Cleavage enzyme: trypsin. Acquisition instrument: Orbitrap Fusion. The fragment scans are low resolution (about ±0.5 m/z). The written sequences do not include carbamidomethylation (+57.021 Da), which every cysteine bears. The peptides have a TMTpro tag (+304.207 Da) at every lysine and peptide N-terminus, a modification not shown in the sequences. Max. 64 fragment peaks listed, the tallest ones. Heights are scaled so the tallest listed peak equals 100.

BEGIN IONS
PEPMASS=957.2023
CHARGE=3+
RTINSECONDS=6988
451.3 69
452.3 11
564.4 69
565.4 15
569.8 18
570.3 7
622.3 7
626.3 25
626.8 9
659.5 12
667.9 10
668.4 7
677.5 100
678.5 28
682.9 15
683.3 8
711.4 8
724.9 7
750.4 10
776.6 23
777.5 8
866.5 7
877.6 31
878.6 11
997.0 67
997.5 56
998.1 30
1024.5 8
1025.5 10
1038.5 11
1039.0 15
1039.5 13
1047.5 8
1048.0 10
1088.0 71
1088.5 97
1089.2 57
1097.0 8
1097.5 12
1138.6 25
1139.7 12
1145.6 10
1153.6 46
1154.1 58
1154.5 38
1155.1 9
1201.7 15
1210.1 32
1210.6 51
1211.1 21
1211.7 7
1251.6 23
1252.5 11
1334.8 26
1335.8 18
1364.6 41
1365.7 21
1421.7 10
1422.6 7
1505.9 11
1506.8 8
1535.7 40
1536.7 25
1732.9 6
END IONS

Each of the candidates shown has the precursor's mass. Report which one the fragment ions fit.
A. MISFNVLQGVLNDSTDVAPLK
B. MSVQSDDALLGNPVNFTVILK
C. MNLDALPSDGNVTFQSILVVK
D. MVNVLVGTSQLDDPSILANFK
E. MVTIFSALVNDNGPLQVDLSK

Option B, MSVQSDDALLGNPVNFTVILK.

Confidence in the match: 99%
Ion assignments:
* 677.5 = y3
* 1088.0 = b18-H2O(2+)
* 451.3 = y1
* 564.4 = y2
* 997.0 = b16(2+)
* 1154.1 = b19(2+)
* 1210.6 = b20(2+)
* 1364.6 = b10
* 1535.7 = b12
* 877.6 = y5
* 678.5 = y3 M+1
* 1334.8 = y9
* 1138.6 = y7 or b8
* 626.3 = b9(2+)
* 1536.7 = b12 M+1
* 1251.6 = b9
* 776.6 = y4
* 1365.7 = b10 M+1
* 569.8 = b8(2+) or y7(2+)
* 1335.8 = y9 M+1
* 682.9 = b10(2+)
* 565.4 = y2 M+1
* 1039.5 = a7
* 659.5 = y3-H2O
* 1097.5 = b18(2+)
* 1252.5 = b9 M+1
* 452.3 = y1 M+1
* 1038.5 = b17-H2O(2+)
* 1505.9 = y11
* 878.6 = y5 M+1
* 1421.7 = b11
* 1048.0 = b17(2+)
* 667.9 = y9(2+)
* 750.4 = b4
* 1024.5 = y6
* 711.4 = b11(2+)
* 1506.8 = y11 M+1
* 777.5 = y4 M+1
* 1422.6 = b11 M+1
* 622.3 = b3
* 724.9 = y10(2+)